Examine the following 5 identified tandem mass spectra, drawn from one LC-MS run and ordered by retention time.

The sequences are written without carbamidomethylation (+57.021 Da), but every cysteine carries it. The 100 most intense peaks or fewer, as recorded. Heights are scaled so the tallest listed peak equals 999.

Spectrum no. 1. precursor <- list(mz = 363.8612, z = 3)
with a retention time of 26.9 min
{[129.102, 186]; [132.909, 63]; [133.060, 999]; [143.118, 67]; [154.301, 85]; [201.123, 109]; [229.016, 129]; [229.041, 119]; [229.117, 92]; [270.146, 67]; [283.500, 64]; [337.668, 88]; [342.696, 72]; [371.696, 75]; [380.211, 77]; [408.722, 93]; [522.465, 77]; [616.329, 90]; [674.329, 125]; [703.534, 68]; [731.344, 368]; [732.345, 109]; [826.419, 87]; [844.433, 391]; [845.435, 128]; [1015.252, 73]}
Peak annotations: 133.060 is y1 +N, 129.102 is b2^2 +KK, 674.329 is b6, 337.668 is b6^2, 844.433 is b8 +LG, 229.117 is y2-NH3, 826.419 is b8-H2O, 845.435 is b8 13C
Proposed peptide: KKCAADLGLN
Probability: 90%
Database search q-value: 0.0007; Precursor neutral mass: 1088.562 Da

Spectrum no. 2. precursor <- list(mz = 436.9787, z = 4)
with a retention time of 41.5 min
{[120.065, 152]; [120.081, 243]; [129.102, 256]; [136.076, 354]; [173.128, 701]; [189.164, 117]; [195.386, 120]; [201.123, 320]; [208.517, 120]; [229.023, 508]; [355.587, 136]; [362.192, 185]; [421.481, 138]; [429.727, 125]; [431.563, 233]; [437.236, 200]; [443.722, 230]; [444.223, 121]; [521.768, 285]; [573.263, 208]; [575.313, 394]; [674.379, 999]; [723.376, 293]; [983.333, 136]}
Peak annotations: 120.065 is y1 +T, 723.376 is b6, 362.192 is b6^2, 443.722 is b7^2 +Y, 521.768 is b9^2 +VG, 573.263 is y5-NH3, 136.076 is Imm-Y, 444.223 is b7^2 13C
Proposed peptide: KTQIDHYVGIARDQT
Probability: 90%
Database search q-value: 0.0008; Precursor neutral mass: 1743.886 Da

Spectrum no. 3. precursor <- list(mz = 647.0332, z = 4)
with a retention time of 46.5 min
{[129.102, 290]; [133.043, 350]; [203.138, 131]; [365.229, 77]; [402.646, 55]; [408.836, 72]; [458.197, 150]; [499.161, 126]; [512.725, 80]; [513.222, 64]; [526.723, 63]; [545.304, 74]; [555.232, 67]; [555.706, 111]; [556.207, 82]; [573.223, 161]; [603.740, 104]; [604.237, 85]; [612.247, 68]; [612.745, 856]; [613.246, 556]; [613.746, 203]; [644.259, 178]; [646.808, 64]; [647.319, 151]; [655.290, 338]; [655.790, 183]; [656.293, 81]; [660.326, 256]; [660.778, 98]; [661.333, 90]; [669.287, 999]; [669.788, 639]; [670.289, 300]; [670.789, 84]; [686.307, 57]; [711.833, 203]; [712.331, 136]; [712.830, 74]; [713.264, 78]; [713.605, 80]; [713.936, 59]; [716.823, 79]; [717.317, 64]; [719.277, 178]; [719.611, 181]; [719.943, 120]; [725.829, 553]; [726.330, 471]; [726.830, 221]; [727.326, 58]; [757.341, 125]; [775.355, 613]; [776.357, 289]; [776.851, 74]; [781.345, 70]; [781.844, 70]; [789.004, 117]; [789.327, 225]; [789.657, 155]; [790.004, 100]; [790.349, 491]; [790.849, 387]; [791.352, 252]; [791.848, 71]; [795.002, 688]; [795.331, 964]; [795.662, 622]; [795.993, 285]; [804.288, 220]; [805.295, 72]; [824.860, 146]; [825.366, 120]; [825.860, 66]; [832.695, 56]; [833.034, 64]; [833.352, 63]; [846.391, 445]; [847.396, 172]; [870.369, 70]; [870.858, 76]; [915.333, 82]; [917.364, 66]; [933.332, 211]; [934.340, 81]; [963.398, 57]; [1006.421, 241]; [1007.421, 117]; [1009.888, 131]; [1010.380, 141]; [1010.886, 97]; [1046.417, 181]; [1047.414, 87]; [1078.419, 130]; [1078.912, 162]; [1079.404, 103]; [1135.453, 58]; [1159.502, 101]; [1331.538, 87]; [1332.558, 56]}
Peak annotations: 203.138 is y2 +LA, 545.304 is y5 +RAD, 660.326 is y6 +D, 775.355 is y7 +D, 846.391 is y8 +A, 1006.421 is y9 +C, 1135.453 is y10 +E, 365.229 is b3 +KVH, 458.197 is b7^2, 526.723 is b8^2 +H, 555.232 is b9^2 +G, 612.745 is b10^2 +D, 408.836 is b10^3, 669.287 is b11^2 +L, 725.829 is b12^2 +L, 790.349 is b13^2 +E, 870.369 is b14^2 +C, 963.398 is b16^2 +AD, 795.002 is b20^3, 832.695 is b21^3 +L, 757.341 is y7-H2O, 603.740 is b10-H2O^2, 660.778 is b11-NH3^2, 716.823 is b12-H2O^2, 781.345 is b13-H2O^2, 133.043 is Imm-C(cam), 604.237 is b10-H2O^2 13C, 613.246 is b10^2 13C, 613.746 is b10^2 13C2, 661.333 is y6 13C, 669.788 is b11^2 13C, 670.289 is b11^2 13C2, 670.789 is b11^2 13C3, 726.330 is b12^2 13C, 726.830 is b12^2 13C2, 727.326 is b12^2 13C3, 776.357 is y7 13C, 781.844 is b13-H2O^2 13C, 790.849 is b13^2 13C, 791.352 is b13^2 13C2, 791.848 is b13^2 13C3, 795.331 is b20^3 13C, 795.662 is b20^3 13C2, 795.993 is b20^3 13C3, 833.034 is b21^3 13C, 847.396 is y8 13C, 1007.421 is y9 13C
Proposed peptide: KVHTECCHGDLLECADDRADLA
Probability: 99%
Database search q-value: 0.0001; Precursor neutral mass: 2584.104 Da

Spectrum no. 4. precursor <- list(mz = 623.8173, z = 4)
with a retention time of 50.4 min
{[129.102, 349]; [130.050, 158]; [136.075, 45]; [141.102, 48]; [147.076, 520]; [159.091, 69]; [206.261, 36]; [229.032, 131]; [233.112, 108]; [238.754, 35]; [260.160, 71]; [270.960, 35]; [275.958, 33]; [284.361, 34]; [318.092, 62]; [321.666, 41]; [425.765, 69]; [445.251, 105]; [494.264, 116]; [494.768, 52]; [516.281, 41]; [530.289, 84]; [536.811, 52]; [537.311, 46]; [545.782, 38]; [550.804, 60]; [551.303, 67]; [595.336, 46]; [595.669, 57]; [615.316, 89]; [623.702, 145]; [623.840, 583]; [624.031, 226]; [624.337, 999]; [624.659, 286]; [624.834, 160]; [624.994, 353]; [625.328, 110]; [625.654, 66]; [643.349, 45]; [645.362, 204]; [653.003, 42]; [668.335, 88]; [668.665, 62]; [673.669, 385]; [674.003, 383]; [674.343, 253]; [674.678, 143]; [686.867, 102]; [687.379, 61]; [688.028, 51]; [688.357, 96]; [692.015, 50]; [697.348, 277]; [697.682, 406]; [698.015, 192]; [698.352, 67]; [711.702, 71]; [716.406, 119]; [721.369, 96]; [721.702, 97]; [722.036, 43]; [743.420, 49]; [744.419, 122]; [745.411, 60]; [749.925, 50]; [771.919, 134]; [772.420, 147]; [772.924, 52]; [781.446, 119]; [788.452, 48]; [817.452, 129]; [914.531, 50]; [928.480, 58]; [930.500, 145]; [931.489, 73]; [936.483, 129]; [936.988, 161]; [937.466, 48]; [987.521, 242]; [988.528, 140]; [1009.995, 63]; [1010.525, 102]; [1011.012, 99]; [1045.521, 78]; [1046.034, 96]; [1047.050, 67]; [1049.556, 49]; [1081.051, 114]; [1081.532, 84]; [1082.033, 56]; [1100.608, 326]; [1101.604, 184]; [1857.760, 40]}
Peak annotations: 233.112 is y2 +VD, 744.419 is b7, 987.521 is b9 +SR, 494.264 is b9^2, 643.349 is b12^2 +RAA, 936.483 is b18^2, 1009.995 is b19^2 +M(ox), 673.669 is b19^3, 1045.521 is b20^2 +A, 697.348 is b20^3, 1081.051 is b21^2 +A, 716.406 is a7, 494.768 is b9^2 13C, 674.003 is b19^3 13C, 674.343 is b19^3 13C2, 674.678 is b19^3 13C3, 697.682 is b20^3 13C, 698.015 is b20^3 13C2, 698.352 is b20^3 13C3, 936.988 is b18^2 13C, 988.528 is b9 13C
Proposed peptide: KTVCGVVSRRAAQLCGAGM(ox)AAVVD
Probability: 90%
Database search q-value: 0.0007; Precursor neutral mass: 2491.240 Da

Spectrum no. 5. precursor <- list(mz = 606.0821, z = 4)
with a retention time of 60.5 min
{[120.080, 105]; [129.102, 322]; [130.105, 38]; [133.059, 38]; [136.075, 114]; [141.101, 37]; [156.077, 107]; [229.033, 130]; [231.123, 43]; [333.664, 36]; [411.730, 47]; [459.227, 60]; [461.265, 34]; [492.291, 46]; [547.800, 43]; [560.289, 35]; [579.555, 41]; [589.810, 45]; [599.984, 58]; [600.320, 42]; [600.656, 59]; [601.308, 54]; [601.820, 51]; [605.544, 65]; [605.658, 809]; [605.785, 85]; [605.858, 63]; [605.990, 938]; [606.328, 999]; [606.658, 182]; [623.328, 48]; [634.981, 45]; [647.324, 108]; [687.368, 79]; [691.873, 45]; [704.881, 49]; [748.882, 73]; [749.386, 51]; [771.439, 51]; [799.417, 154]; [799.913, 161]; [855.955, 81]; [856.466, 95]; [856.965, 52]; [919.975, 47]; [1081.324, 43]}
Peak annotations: 133.059 is y1 +N, 647.324 is y5, 623.328 is y10^2, 691.873 is y11^2 +H, 748.882 is y12^2 +N, 799.417 is y13^2 +T, 855.955 is y14^2 +L, 919.975 is y15^2 +Q, 601.820 is precursor-NH3^4, 120.080 is Imm-F, 749.386 is y12^2 13C, 799.913 is y13^2 13C
Proposed peptide: KVLNQQLTNHIRDTLPNFRN
Probability: 90%
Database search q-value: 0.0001; Precursor neutral mass: 2420.299 Da

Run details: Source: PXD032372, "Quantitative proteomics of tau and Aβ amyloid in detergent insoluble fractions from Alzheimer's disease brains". The origin of the sample is Homo sapiens. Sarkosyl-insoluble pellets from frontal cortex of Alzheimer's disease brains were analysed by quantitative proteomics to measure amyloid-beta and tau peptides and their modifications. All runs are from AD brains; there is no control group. The sample: material: frontal cortex; clinical group: Alzheimer's disease. Proteolysis: Lys-N. Spectra were acquired by HCD fragmentation; the instrument was Orbitrap Eclipse.